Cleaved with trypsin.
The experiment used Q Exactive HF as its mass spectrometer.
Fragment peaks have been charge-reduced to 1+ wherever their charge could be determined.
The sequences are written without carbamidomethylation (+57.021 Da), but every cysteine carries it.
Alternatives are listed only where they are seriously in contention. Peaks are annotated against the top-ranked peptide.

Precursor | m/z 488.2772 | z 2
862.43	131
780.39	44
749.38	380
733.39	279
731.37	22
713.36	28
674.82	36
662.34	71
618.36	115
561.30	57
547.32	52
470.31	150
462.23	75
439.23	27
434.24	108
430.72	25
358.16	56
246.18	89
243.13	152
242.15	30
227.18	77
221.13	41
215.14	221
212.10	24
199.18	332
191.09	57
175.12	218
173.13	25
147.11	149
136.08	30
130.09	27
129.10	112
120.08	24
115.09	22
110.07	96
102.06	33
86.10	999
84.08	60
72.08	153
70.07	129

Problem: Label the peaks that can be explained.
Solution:
175.12  y1 +R
462.23  y4 +SAE
561.30  y5 +V
662.34  y6 +T
749.38  y7 +S
227.18  b2 +LL
731.37  y7-H2O
199.18  a2
72.08  imm(V)
86.10  imm(L/I)
102.06  imm(E)

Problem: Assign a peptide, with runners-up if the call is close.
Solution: LLSTVSAER
Confidence in the match: almost certain, 99%
Not ruled out: none in contention

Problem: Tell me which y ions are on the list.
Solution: y1, y4, y5, y6 and y7.

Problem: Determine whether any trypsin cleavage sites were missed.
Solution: No missed sites.

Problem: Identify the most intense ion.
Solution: The signal at m/z 86.10 corresponds to imm(L/I), namely the immonium ion of leucine or isoleucine.

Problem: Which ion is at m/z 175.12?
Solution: m/z 175.12 is y1: the last residue (R), charge 1+.